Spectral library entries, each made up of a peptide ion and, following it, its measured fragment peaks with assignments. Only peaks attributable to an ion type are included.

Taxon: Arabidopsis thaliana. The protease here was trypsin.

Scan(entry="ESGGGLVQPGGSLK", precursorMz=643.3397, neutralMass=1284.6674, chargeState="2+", masses=np.array([147.112,189.086,199.071,228.133,256.092,258.143,260.193,285.153,299.135,313.113,370.133,384.221,461.270,473.234,483.217,501.228,540.311,558.322,582.288,668.371,669.356,686.380,785.443,898.532,955.551,1012.571,1069.599]), heights=np.array([6,4,6,5,2,4,3,5,4,10,34,5,5,4,20,5,5,100,4,12,31,18,43,6,9,4,14]), assignment=["y_1","a_2","b_2-H2O","VQ internal","b_3-H2O","GSL internal","y_2","GGGL internal","PGGS internal","b_4-H2O","b_5-H2O","y_8-H2O++","y_5","a_6","b_6-H2O","b_6","y_6-H2O","y_6","b_7-H2O","y_7-H2O","y_7-NH3","y_7","y_8","y_9","y_10","y_11","y_12"])
Confidence: 99%

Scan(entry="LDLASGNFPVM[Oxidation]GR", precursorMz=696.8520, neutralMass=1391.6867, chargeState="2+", masses=np.array([157.134,159.076,175.119,185.129,201.124,229.119,232.141,259.105,300.156,314.208,342.203,379.177,387.188,406.175,478.247,511.298,575.298,658.368,722.369,772.409,829.433,836.406,893.437,916.463,980.461,1051.496,1164.575,1279.619]), heights=np.array([4,5,5,6,20,44,8,6,13,7,38,7,9,7,5,28,85,11,36,10,28,18,45,78,100,41,7,11]), assignment=["LA-CO internal","AS internal","y_1","LA internal","a_2","b_2","y_2","SGN internal","DLA internal","a_3","b_3","y_3","DLAS internal","SGNF internal","y_4","y_5-CH4SO","y_5","y_6-CH4SO","y_6","y_7-CH4SO","y_8-CH4SO","y_7","y_8","y_9-CH4SO","y_9","y_10","y_11","y_12"])
Confidence: 99%

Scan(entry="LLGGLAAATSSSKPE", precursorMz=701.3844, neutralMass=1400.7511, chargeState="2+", masses=np.array([185.128,199.181,216.136,227.176,228.135,245.114,284.194,299.171,313.224,341.217,373.209,390.200,547.274,634.305,735.350,806.389,877.429,948.468,1118.566,1175.594]), heights=np.array([7,62,15,26,31,62,6,12,12,41,12,7,13,21,36,45,67,75,14,100]), assignment=["LA internal","a_2","SK internal","b_2","LGG internal","y_2","b_3","GGLA internal","a_4","b_4","y_3","SSSK internal","y_5","y_6","y_7","y_8","y_9","y_10","y_12","y_13"])
Confidence: 99%

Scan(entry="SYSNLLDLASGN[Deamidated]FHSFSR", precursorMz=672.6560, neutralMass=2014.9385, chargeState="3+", masses=np.array([175.118,200.139,201.123,202.082,223.107,228.134,229.118,251.102,262.150,300.155,315.166,317.158,320.124,338.132,342.201,390.693,407.157,409.218,434.166,435.149,448.206,452.177,496.250,511.226,520.235,537.262,546.747,548.239,555.752,565.261,603.284,612.293,633.311,669.806,726.352,780.376,782.886,895.402,952.429,1021.447,1039.459,1092.480,1110.495,1223.587,1338.605]), heights=np.array([4,4,18,23,100,5,19,22,6,6,13,6,5,6,16,7,4,8,6,3,3,5,29,3,25,4,7,5,17,8,4,13,27,19,20,37,4,16,32,4,62,4,45,17,29]), assignment=["y_1","NL-CO internal","LD-CO internal","SN internal","a_2","NL internal","LD internal","b_2","y_2","DLA internal","SNL internal","y_5++","b_3-H2O","b_3","LLD internal","y_6++","SGN[Deamidated]F internal","y_3","b_4-H2O","b_4-NH3","y_7++","b_4","y_4","y_9-H2O++","y_9++","a_5","y_10-H2O++","b_5-NH3","y_10++","b_5","y_11-H2O++","y_11++","y_5","y_12++","y_13++","y_6","y_14++","y_7","y_8","y_9-H2O","y_9","y_10-H2O","y_10","y_11","y_12"])
Confidence: 99%